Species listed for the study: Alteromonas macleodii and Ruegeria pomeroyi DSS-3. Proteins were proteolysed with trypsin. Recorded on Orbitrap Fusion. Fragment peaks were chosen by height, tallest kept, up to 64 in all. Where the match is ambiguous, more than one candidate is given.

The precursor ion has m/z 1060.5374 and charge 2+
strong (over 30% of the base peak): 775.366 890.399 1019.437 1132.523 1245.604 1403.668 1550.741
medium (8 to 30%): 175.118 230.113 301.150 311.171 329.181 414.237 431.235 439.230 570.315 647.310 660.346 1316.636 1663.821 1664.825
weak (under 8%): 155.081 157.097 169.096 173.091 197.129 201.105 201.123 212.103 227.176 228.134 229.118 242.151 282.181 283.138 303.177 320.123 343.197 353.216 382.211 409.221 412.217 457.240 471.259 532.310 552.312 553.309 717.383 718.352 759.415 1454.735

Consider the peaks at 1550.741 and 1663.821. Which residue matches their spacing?
The gap equals 113.080 and corresponds to leucine or isoleucine (L/I), which has a residue mass of 113.084.

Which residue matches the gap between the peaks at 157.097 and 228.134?
The peaks are 71.037 apart, matching alanine (A) with residue mass 71.037.

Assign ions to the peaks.
155.08 internal-AT-H2O | 157.10 b2 | 173.09 internal-AT | 175.12 y1 | 212.10 internal-TQ-H2O | 227.18 internal-LL | 228.13 b3 | 230.11 internal-TQ | 242.15 internal-QI | 283.14 internal-ATQ-H2O | 301.15 internal-ATQ | 303.18 y3 | 311.17 b4-H2O | 329.18 b4 | 343.20 internal-TQI | 414.24 internal-ATQI | 431.24 y4 | 439.23 b5-H2O | 457.24 b5 | 552.31 b6-H2O | 647.31 y6 | 718.35 y7 | 775.37 y8 | 890.40 y9 | 1019.44 y10 | 1132.52 y11 | 1245.60 y12 | 1316.64 y13 | 1403.67 y14 | 1550.74 y15 | 1663.82 y16 | 1664.83 y16 isotope

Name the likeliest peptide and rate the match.
GVATQIFSALLEN[Deamidated]GASEQGAR (99%)

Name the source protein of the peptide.
ATP synthase gamma chain (atpG, Q5LNP0, Ruegeria pomeroyi), residues 227 to 247.

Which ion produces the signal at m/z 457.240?
Peak m/z 457.240 -> b5: the first 5 residues (GVATQ), charge 1+.

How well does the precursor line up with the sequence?
Calc. m/z 1060.5346, error +2.7 ppm.